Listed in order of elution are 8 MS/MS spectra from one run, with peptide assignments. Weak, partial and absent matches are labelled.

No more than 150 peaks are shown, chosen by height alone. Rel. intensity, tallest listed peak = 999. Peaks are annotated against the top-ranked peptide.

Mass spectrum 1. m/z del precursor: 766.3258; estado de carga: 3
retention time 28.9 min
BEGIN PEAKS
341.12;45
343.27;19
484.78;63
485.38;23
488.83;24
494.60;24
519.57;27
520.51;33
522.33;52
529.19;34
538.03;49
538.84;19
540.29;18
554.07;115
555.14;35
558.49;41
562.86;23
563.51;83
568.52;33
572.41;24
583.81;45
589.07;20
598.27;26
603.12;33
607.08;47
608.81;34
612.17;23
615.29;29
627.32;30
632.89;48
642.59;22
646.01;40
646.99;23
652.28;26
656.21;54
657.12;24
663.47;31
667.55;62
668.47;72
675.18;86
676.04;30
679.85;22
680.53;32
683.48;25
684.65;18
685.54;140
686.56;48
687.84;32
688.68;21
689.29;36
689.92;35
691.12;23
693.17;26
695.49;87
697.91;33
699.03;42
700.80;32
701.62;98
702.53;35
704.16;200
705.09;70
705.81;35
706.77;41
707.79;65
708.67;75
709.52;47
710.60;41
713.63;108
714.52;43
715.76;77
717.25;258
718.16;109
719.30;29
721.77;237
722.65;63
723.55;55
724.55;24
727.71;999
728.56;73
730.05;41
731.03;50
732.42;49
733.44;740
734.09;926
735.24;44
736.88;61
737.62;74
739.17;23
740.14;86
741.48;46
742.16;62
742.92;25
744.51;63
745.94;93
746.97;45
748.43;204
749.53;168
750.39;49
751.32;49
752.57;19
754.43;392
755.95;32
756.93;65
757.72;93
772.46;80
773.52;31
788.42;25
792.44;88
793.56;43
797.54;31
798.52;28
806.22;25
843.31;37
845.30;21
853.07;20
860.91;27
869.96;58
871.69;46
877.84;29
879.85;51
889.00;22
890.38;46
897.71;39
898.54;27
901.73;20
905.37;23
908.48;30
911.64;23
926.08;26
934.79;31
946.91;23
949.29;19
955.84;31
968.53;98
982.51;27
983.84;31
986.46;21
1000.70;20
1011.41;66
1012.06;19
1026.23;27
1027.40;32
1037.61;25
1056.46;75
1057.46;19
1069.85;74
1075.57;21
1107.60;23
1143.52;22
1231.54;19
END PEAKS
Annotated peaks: 685.54 [y6+]; 772.46 [y7+ +S]; 968.53 [y9+ +PV]; 704.16 [y13++]; 652.28 [b6+]; 890.38 [b8+ +GT[+79.9663]]; 792.44 [b8-H3PO4+]; 757.72 [b15-H3PO4++]; 713.63 [b13++ or y19+++]; 733.44 [prec-H3PO4+++]; 686.56 [y6+ M+1]; 773.52 [y7+ M+1]; 793.56 [b8-H3PO4+ M+1]
Leading candidate: ASSSYRGT[+79.9663]PSSS[+79.9663]PVSPQESPK via the M+1 peak
Certainty: very low
Not ruled out: AS[+79.9663]SSYRGTPSSS[+79.9663]PVSPQESPK via the M+1 peak (very low); ASS[+79.9663]SYRGTPSSS[+79.9663]PVSPQESPK via the M+1 peak (very low); ASSS[+79.9663]YRGTPSSS[+79.9663]PVSPQESPK via the M+1 peak (very low)

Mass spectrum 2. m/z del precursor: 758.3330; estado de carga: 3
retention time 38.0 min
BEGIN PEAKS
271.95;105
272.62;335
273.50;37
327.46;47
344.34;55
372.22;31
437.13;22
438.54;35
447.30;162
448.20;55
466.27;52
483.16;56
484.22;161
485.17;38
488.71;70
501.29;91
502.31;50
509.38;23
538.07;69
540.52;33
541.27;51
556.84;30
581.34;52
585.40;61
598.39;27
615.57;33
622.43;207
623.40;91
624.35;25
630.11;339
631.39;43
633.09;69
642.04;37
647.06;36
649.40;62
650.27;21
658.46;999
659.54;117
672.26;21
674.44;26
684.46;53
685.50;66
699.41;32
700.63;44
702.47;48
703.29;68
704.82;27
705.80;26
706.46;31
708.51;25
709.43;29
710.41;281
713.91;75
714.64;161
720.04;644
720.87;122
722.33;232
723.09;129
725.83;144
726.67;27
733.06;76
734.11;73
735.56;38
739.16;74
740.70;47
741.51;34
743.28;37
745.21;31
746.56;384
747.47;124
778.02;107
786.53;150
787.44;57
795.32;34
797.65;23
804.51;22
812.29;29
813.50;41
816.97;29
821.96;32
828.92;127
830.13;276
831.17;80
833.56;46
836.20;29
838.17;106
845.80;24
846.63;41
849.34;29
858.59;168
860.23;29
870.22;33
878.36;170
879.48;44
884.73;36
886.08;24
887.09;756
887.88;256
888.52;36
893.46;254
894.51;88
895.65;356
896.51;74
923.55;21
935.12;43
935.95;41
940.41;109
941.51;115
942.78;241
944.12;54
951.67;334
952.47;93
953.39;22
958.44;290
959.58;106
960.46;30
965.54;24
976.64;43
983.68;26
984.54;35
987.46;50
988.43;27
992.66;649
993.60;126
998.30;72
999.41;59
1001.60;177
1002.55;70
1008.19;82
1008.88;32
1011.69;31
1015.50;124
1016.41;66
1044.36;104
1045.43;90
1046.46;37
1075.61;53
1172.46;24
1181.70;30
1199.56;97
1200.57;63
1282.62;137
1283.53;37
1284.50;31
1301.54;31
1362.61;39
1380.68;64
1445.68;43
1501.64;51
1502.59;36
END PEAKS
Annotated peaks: 484.22 [y4+]; 585.40 [y5+ +T]; 699.41 [y6+ +N]; 893.46 [y8+ +PP]; 447.30 [y8++]; 630.11 [y11++ +PST[+79.9663]]; 658.46 [y12++ +G]; 722.33 [y13++ +Q]; 786.53 [y14++ +Q]; 830.13 [y15++ +S]; 858.59 [y16++ +G]; 887.09 [y17++ +G]; 951.67 [y18++ +E]; 1008.19 [y19++ +L]; 372.22 [b4+]; 501.29 [b5+ +E]; 958.44 [b10+]; 1015.50 [b11+ +G]; 1199.56 [b13+ +PS]; 895.65 [b18++]; 1001.60 [b20++ +PD]; 466.27 [y4-H2O+]; 838.17 [y17-H3PO4++]; 541.27 [b6-NH3+]; 940.41 [b10-H2O+]; 1282.62 [b14-H3PO4+]; 992.66 [b20-H2O++]; 878.36 [y17-NH3++ or y17-H2O++]; 725.83 [prec-H3PO4+++]; 485.17 [y4+ M+1]; 894.51 [y8+ M+1]; 959.58 [b10+ M+1]; 1016.41 [b11+ M+1]; 1200.57 [b13+ M+1]; 1283.53 [b14-H3PO4+ M+1]
Leading candidate: GSNLEGGSQQGPST[+79.9663]PPNTPDPR
Certainty: fairly high
Modifications: phosphorylation on T14
Chemical formula: C89H142N29O39P
Precursor error: +0.6 ppm

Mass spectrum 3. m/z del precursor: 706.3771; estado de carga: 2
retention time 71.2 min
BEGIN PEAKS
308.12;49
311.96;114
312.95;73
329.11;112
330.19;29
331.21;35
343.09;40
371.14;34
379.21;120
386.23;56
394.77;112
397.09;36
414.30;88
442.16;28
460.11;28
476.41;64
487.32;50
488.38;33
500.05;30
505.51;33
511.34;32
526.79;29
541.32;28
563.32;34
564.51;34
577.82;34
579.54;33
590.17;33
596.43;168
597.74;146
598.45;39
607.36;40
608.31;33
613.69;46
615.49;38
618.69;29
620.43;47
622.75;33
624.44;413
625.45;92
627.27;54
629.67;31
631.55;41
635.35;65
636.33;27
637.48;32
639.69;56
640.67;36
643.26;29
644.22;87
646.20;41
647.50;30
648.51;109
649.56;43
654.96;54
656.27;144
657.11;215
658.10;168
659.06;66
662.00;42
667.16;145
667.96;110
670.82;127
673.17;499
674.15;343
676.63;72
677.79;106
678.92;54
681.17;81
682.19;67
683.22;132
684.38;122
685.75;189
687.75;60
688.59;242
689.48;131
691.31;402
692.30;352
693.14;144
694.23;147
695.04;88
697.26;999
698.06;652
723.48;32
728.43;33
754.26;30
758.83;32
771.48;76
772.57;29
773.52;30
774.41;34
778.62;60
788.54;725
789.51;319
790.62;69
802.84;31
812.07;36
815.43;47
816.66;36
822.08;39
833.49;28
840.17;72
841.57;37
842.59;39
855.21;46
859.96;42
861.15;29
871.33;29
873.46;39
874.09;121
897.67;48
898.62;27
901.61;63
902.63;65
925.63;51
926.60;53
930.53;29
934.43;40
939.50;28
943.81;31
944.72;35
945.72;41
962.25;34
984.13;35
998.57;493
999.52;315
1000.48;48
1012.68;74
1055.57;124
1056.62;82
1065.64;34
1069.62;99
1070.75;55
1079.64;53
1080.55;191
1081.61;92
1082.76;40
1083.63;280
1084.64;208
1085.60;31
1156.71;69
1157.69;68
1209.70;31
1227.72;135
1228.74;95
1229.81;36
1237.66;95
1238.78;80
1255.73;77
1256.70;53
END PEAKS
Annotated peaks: 329.11 [y3+ +PGR]; 487.32 [y5+ +SA]; 691.31 [y7+ +GF]; 788.54 [y8+ +P]; 394.77 [y8++]; 901.61 [y9+ +L]; 998.57 [y10+ +P]; 1069.62 [y11+ +A]; 1156.71 [y12+ +S]; 1227.72 [y13+ +A]; 414.30 [b4+]; 511.34 [b5+ +P]; 624.44 [b6+ +L]; 925.63 [b9+ +PGF]; 1012.68 [b10+ +S]; 1083.63 [b11+ +A]; 1237.66 [b13+ +PG]; 771.48 [y8-NH3+]; 607.36 [b6-NH3+]; 1065.64 [b11-H2O+]; 596.43 [a6+]; 697.26 [prec-H2O++]; 625.45 [b6+ M+1]; 772.57 [y8-NH3+ M+1]; 789.51 [y8+ M+1]; 999.52 [y10+ M+1]; 1070.75 [y11+ M+1]; 1084.64 [b11+ M+1]; 1228.74 [y13+ M+1]; 1238.78 [b13+ M+1]
Leading candidate: [+27.9949]-RASAPLPGFSAPGR
Certainty: medium

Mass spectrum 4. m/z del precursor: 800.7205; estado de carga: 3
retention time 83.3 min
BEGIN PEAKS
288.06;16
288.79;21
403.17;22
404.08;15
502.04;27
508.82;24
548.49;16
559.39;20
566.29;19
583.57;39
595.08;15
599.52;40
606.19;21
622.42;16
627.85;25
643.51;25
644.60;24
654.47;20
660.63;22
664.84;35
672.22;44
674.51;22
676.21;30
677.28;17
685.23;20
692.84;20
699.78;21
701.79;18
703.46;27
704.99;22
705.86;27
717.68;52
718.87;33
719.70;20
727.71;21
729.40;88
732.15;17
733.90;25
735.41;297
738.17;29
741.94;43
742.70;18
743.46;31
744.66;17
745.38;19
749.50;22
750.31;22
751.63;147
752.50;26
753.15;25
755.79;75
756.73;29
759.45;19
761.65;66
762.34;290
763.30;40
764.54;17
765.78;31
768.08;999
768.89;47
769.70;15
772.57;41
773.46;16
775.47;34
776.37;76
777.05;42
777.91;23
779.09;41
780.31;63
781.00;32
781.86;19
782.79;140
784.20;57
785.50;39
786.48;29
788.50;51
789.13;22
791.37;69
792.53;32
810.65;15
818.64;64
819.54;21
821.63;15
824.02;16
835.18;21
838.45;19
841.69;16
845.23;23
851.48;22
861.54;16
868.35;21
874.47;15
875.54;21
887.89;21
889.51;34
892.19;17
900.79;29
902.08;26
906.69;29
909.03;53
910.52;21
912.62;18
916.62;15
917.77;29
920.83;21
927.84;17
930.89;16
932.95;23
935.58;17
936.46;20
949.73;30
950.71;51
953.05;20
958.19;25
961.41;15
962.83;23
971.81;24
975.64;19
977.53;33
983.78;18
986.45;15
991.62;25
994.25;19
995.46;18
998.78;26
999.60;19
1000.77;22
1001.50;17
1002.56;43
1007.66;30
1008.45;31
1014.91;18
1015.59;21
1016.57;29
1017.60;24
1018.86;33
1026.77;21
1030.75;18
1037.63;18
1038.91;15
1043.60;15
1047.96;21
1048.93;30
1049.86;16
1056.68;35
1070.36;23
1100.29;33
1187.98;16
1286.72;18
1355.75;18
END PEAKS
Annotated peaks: 403.17 [y3+ +DIR]; 1016.57 [y10+]; 991.62 [b9+]; 749.50 [b7-H3PO4+]; 1007.66 [b21-H3PO4++]; 782.79 [b15-H2O++ or b15-NH3++]; 768.08 [prec-H3PO4+++]
Leading candidate: TVIRLPS[+79.9663]GSGPAS[+79.9663]PTTGSAVDIR via the M+1 peak
Certainty: low
Not ruled out: TVIRLPSGS[+79.9663]GPAS[+79.9663]PTTGSAVDIR via the M+1 peak (very low); T[+79.9663]VIRLPSGSGPAS[+79.9663]PTTGSAVDIR via the M+1 peak (very low)

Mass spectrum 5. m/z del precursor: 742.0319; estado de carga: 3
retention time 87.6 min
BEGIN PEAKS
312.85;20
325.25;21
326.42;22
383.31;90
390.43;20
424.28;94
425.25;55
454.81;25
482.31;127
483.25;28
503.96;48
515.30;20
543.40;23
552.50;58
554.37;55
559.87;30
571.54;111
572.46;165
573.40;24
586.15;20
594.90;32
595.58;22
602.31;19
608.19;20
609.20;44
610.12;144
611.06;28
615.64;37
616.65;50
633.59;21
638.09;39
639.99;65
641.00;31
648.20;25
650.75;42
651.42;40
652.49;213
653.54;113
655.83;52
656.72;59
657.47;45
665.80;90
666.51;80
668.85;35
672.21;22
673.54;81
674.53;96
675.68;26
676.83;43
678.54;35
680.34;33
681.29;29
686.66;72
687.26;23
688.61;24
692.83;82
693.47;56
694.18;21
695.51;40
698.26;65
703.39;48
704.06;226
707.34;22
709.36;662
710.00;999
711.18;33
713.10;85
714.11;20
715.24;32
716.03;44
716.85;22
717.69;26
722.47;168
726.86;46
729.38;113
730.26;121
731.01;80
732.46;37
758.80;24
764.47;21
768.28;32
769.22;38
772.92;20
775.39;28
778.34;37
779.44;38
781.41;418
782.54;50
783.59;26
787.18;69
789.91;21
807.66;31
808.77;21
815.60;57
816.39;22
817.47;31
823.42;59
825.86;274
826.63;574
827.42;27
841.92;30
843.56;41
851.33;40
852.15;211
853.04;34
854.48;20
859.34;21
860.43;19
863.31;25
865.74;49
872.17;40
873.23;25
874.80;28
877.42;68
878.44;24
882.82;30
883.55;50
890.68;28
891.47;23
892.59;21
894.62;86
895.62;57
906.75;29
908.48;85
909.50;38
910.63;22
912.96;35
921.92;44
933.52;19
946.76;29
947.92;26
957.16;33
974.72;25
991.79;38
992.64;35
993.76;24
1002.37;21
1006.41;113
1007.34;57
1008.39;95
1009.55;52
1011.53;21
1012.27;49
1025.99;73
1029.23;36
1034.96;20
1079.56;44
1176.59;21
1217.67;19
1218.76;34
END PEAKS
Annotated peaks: 383.31 [y3+ +AHR]; 482.31 [y4+ +V]; 652.49 [y6+ +GL]; 781.41 [y7+ +E]; 894.62 [y8+ +L]; 1008.39 [y9+ +N]; 1218.76 [y11+ +PL]; 610.12 [y11++]; 674.53 [y12++ +E]; 852.15 [y15++ +PEE]; 1006.41 [b8+]; 665.80 [b11++ +PLN]; 722.47 [b12++ +L]; 424.28 [b4-H3PO4+]; 779.44 [b7-H3PO4+]; 673.54 [b12-H3PO4++]; 730.26 [b6-H2O+ or y13-H2O++]; 709.36 [prec-H3PO4+++]; 483.25 [y4+ M+1]; 653.54 [y6+ M+1]; 782.54 [y7+ M+1]; 895.62 [y8+ M+1]; 1007.34 [b8+ M+1]; 1009.55 [y9+ M+1]
Leading candidate: PSRT[+79.9663]PEEEPLNLEGLVAHR
Certainty: medium
Not ruled out: PS[+79.9663]RTPEEEPLNLEGLVAHR (very low)

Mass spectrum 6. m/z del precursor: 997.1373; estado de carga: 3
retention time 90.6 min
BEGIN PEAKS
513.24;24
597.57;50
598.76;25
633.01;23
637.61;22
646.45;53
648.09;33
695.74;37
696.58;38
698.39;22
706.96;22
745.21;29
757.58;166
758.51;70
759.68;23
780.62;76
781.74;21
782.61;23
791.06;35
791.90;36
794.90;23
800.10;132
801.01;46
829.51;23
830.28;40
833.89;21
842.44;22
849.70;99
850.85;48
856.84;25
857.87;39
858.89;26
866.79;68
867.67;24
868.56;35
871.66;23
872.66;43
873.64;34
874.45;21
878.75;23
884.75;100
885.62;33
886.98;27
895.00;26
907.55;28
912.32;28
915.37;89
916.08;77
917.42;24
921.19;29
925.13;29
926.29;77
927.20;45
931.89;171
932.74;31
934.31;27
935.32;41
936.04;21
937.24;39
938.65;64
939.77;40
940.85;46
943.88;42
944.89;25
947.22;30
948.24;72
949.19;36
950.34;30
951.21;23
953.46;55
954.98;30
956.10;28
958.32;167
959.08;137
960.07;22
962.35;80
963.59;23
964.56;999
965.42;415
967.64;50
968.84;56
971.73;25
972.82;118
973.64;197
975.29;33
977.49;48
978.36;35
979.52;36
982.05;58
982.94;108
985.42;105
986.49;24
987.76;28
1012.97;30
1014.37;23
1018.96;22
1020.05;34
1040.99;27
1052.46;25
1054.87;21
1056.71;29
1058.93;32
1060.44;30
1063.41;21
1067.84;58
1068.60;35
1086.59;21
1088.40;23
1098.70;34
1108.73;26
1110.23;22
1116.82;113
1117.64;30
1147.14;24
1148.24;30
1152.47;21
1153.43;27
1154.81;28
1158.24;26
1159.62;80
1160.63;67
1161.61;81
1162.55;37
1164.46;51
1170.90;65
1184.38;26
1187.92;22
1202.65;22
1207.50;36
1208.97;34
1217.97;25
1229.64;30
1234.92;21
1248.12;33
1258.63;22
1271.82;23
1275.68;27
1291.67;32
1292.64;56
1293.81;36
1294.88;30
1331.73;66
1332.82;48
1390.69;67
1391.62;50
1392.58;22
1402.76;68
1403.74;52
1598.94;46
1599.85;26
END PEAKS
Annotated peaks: 757.58 [y7+]; 1331.73 [y13+]; 1402.76 [y14+ +A]; 1598.94 [y16+ +PV]; 800.10 [y16++]; 849.70 [y17++ +V]; 884.75 [y25+++]; 1063.41 [b9+]; 1291.67 [b11+ +LD]; 1390.69 [b12+ +V]; 915.37 [b17++]; 1116.82 [b21++]; 1292.64 [b12-H3PO4+]; 985.42 [b19-H2O++]; 964.56 [prec-H3PO4+++]; 758.51 [y7+ M+1]; 1293.81 [b12-H3PO4+ M+1]; 1332.82 [y13+ M+1]; 1391.62 [b12+ M+1]; 1403.74 [y14+ M+1]; 1599.85 [y16+ M+1]
Leading candidate: LGS[+79.9663]PARHS[+79.9663]PLDVPVAGDGTEDPSLTALR via the M+1 peak
Certainty: fairly high
Modifications: phosphorylation on S3 and phosphorylation on S8
Chemical formula: C121H200N36O48P2

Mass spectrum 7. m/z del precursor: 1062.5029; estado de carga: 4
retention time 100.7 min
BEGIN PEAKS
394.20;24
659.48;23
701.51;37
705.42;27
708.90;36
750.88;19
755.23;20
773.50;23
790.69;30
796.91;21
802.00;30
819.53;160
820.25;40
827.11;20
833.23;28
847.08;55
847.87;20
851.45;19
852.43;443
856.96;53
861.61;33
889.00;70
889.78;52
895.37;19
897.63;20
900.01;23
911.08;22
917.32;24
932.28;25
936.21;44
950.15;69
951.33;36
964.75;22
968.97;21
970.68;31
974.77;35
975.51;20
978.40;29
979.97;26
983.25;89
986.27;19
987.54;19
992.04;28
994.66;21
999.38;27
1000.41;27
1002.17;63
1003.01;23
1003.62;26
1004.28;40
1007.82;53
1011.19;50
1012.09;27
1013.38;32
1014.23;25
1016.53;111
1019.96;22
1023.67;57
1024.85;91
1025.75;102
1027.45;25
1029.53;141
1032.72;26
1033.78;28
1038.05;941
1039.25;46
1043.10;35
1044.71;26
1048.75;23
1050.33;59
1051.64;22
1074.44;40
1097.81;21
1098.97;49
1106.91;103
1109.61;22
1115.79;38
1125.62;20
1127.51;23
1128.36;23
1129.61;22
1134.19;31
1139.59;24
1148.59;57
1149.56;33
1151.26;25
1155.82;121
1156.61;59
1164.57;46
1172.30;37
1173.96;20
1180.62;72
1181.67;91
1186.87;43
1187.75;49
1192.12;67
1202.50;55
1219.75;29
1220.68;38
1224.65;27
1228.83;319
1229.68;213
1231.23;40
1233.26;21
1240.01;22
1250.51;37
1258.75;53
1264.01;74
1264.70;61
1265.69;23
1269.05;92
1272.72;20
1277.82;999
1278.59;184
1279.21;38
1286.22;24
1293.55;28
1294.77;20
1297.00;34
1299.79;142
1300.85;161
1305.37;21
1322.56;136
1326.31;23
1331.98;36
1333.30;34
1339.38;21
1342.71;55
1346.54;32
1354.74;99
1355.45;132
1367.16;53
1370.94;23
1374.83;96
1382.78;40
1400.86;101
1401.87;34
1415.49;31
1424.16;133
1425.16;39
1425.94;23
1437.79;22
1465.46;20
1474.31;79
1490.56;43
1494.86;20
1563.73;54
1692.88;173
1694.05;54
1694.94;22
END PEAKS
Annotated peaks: 1109.61 [y9+]; 1494.86 [y12+ +KQE]; 1155.82 [y19++]; 1277.82 [y21++ +PF]; 852.43 [y21+++]; 983.25 [y24+++ +TYE]; 1181.67 [y29+++]; 1354.74 [y33+++]; 705.42 [b6+]; 861.61 [b7+ +R]; 1299.79 [b11+]; 1400.86 [b12+ +T]; 1692.88 [b14+ +YE]; 1106.91 [y19-H3PO4++]; 1374.83 [y23-H3PO4++]; 1228.83 [y21-H3PO4++ or y20++]; 1038.05 [prec-H3PO4++++]; 1401.87 [b12+ M+1]; 1694.05 [b14+ M+1]
Leading candidate: AIYDIERPDLITYEPFYTSGYEDKQERQSLGES[+79.9663]PR via the M+1 peak
Certainty: medium
Not ruled out: AIYDIERPDLITYEPFYTSGYEDKQERQS[+79.9663]LGESPR via the M+1 peak (very low)

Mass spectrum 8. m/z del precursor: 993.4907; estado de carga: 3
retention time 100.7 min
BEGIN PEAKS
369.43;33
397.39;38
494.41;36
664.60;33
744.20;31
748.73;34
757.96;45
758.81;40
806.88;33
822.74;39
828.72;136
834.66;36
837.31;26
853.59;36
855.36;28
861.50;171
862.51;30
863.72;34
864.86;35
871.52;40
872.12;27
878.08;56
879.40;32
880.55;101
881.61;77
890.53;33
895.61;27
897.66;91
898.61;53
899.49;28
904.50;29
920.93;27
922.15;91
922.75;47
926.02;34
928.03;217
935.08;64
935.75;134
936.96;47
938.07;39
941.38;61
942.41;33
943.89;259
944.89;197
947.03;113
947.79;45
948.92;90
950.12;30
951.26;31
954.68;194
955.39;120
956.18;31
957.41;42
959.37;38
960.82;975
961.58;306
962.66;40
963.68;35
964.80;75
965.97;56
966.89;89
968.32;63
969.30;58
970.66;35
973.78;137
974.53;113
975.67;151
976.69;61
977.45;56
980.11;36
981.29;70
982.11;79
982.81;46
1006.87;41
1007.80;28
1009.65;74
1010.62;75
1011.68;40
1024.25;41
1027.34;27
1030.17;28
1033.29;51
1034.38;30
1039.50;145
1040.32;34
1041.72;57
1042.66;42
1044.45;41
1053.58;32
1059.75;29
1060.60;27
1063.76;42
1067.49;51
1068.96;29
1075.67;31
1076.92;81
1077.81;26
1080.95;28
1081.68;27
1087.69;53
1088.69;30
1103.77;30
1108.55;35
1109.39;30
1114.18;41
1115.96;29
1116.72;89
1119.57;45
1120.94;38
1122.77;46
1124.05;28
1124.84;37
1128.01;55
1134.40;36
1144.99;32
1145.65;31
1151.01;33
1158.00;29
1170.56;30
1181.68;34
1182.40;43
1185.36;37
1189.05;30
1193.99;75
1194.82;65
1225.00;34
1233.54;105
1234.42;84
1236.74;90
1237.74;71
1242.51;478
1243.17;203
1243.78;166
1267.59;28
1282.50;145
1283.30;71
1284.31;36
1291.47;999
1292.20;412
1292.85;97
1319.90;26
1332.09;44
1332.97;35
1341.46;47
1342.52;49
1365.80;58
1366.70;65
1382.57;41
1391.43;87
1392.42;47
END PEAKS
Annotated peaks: 880.55 [y8+]; 1366.70 [y12+]; 1039.50 [y19++]; 1116.72 [y21++ +PG]; 1291.47 [y24++ +PPR]; 861.50 [y24+++]; 1075.67 [b11+]; 947.03 [y18-H3PO4++]; 1243.17 [y23++ or b24++]; 1391.43 [y27-H3PO4++ or y26++]; 960.82 [prec-H3PO4+++]
Leading candidate: VPTVPPRPGSSLSGS[+79.9663]IEN[+0.9840]LESEAVFEAK
Certainty: fairly high
Modifications: phosphorylation on S15 and deamidation on N18
Chemical formula: C127H205N32O48P
Precursor error: +6.1 ppm

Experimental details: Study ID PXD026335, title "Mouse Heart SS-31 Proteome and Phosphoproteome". The sample is from Mus musculus. Experimental condition: material: heart; extract: phosphopeptide enrichment (Fe-IMAC); method: LTQ Orbitrap Velos, CID ion trap MS/MS. Digest: trypsin. The experiment used CID for fragmentation. Fragments were measured at unit resolution, so match them within 0.5 m/z.